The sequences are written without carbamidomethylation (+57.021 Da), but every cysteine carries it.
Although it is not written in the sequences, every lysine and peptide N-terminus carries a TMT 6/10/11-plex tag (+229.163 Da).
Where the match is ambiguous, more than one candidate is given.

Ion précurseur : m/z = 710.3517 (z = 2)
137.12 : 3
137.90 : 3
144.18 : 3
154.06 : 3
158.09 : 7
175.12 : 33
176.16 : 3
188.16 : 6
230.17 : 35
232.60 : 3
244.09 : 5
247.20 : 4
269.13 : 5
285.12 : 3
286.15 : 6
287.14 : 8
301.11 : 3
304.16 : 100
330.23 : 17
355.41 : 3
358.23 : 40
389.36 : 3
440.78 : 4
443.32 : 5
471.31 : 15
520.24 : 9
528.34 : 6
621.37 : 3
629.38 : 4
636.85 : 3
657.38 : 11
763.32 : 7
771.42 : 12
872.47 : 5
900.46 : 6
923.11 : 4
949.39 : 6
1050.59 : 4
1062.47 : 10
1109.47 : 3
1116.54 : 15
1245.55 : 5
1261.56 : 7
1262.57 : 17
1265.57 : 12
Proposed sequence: QIGENETDER
Estimated probability: 99%
Modified residues: only the fixed ones; Calculated mass: 1418.6840 Da; Precursor error: +3.4 ppm; Share of listed intensity explained: 78%; Bond coverage: 8 of 9; Neutral mass: 1418.689 Da
Explained peaks: 304.16 is y(2)+ | 358.23 is b(1)+ | 230.17 is tag ion | 175.12 is y(1)+ | 330.23 is a(1)+ | 1116.54 is b(8)+ | 471.31 is b(2)+ | 771.42 is b(5)+ | 657.38 is b(4)+ | 1062.47 is y(9)+ | 520.24 is y(4)+ | 287.14 is y(2)-NH3+ | 763.32 is y(6)+ | 158.09 is y(1)-NH3+ | 900.46 is b(6)+ | 528.34 is b(3)+ | 286.15 is y(2)-H2O+ | 949.39 is y(8)+ | 443.32 is a(2)+ | 244.09 is int EN | 872.47 is a(6)+ | 629.38 is a(4)+ | 301.11 is int GEN

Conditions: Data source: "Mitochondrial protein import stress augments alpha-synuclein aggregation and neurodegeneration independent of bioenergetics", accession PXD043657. Species of origin: Mus musculus. Recorded for this sample: material: spinal cord, Triton X-100 insoluble fraction; extract: 0.5% Triton X-100 insoluble fraction. The peptides come from proteins digested with trypsin. Instrument for these spectra: Orbitrap Fusion Lumos.